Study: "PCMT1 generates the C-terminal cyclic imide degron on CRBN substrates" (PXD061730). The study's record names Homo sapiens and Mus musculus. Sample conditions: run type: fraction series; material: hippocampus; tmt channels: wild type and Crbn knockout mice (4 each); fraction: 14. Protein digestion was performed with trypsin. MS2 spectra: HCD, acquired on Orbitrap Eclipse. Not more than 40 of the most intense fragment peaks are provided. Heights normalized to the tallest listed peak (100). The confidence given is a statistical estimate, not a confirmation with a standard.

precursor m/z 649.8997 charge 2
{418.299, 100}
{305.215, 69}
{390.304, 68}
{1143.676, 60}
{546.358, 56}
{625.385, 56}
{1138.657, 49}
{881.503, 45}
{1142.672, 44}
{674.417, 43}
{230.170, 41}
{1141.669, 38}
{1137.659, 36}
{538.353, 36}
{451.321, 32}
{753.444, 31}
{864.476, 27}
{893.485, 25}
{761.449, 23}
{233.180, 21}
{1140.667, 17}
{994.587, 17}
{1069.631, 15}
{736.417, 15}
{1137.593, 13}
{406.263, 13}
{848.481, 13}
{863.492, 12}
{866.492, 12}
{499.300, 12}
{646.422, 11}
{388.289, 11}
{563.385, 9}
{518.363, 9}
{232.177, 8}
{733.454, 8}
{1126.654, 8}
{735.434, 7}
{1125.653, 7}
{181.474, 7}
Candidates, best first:
- (+304.21)-LQGASSK(+304.21) | 0.95
Modifications: a TMTpro tag on the N-terminus and a TMTpro tag on K7; Chemical formula: C44[13C]14H101N11[15N]4O17; Calculated monoisotopic mass: 1297.7851 Da; Error: -0.2 ppm; Intensity explained: 59%; Cleavages seen: 5 of 6; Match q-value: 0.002; Organism: Homo sapiens; Observed mass: 1297.785 Da
Assigned peaks: 418.299 = b1, 305.215 = intact tag, 390.304 = a1, 546.358 = b2, 625.385 = y3, 881.503 = y6, 674.417 = b4, 538.353 = y2, 451.321 = y1, 753.444 = y5, 864.476 = y6-NH3, 761.449 = b5, 736.417 = y5-NH3, 848.481 = b6, 863.492 = y6-H2O, 646.422 = a4, 518.363 = a2, 733.454 = a5, 735.434 = y5-H2O